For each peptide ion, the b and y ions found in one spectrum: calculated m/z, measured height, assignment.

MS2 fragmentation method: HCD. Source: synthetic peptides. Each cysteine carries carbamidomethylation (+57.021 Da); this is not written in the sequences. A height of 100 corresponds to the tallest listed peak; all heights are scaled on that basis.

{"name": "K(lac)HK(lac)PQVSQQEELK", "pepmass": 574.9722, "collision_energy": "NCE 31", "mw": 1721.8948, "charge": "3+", "m_z": [147.113,260.197,318.179,338.182,382.208,387.703,389.239,431.219,431.743,475.259,480.753,518.282,538.298,539.288,544.783,635.351,646.341,693.367,732.360,761.897,763.410,774.399,861.431,949.510,960.500,1077.569], "intensity": [100,32,11,24,61,7,2,18,26,6,20,9,67,43,27,7,37,2,5,13,46,11,92,5,16,8], "annotation": ["y1","y2","b4 2+","b2","b5 2+","y6 2+","y3","y7 2+","b6 2+","b7 2+","y8 2+","y4","b3","b8 2+","y9 2+","b4","y5","y11 2+","b11 2+","y12 2+","b5","y6","y7","b7","y8","b8"]}

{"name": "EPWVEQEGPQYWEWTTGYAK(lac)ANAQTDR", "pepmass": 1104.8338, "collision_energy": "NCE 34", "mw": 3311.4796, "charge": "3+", "m_z": [175.119,227.103,290.146,391.194,413.182,512.250,519.252,590.289,641.293,704.332,769.352,775.369,898.394,955.416,975.485,1046.522,1180.527,1209.586,1266.607,1343.590,1367.655,1468.703,1529.670,1654.782,1783.825], "intensity": [83,6,6,31,11,22,24,28,9,63,16,95,20,25,87,96,27,43,100,17,69,40,6,24,9], "annotation": ["y1","b2","y2","y3","b3","b4","y4","y5","b5","y6","b6","y7","b7","b8","y8","y9","b10","y10","y11","b11","y12","y13","b12","y14","y15"]}

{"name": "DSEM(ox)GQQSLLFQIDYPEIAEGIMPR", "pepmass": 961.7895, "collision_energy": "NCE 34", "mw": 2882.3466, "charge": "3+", "m_z": [175.119,203.066,272.172,332.109,403.212,516.296,556.792,573.318,702.360,773.397,886.482,1015.524,1112.577,1275.640,1276.630,1390.667], "intensity": [31,11,23,15,12,5,8,42,16,41,31,28,100,30,20,27], "annotation": ["y1","b2","y2","b3","y3","y4","y10 2+","y5","y6","y7","y8","y9","y10","y11","y22 2+","y12"]}

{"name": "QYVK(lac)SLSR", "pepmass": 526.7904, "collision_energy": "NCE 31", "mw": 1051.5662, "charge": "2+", "m_z": [175.119,262.151,292.129,331.695,375.235,381.229,391.198,462.267,462.761,591.314,662.383,761.452,924.515], "intensity": [100,15,13,15,24,13,11,83,3,2,61,54,9], "annotation": ["y1","y2","b2","y5 2+","y3","y6 2+","b3","y4","y7 2+","b4","y5","y6","y7"]}

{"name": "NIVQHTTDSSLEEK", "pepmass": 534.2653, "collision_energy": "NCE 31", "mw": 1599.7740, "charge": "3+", "m_z": [147.113,203.103,228.134,259.645,276.155,327.203,346.677,347.188,405.198,498.741,505.238,518.282,573.767,592.320,605.314,637.797,687.331,727.842,743.873,794.416,807.373,908.421,909.442,1009.468,1146.527], "intensity": [54,3,100,5,59,12,2,8,18,2,1,18,86,6,22,10,88,1,7,2,39,38,10,65,55], "annotation": ["y1","y3 2+","b2","y4 2+","y2","b3","y6 2+","b6 2+","y3","b9 2+","y9 2+","y4","y10 2+","b5","y5","y11 2+","y12 2+","b13 2+","y13 2+","b7","y7","y8","b8","y9","y10"]}

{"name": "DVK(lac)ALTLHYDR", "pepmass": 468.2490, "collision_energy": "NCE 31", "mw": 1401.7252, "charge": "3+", "m_z": [175.119,215.103,290.146,295.638,352.180,402.704,415.219,453.209,459.246,486.256,494.764,590.268,594.822,644.356,703.352,804.400,917.484,988.521], "intensity": [64,37,20,50,29,42,23,76,45,25,61,100,76,4,54,86,51,23], "annotation": ["y1","b2","y2","y4 2+","y5 2+","y6 2+","b3","y3","y7 2+","b4","y8 2+","y4","y9 2+","y10 2+","y5","y6","y7","y8"]}

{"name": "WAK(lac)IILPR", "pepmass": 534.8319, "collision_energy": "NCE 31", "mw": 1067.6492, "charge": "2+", "m_z": [175.119,258.124,272.172,306.216,385.256,406.274,441.792,447.776,458.240,498.340,571.324,611.424,684.408,797.492,811.540,882.577], "intensity": [12,19,48,1,42,10,2,1,50,84,7,100,2,1,87,67], "annotation": ["y1","b2","y2","y5 2+","y3","y6 2+","y7 2+","b7 2+","b3","y4","b4","y5","b5","b6","y6","y7"]}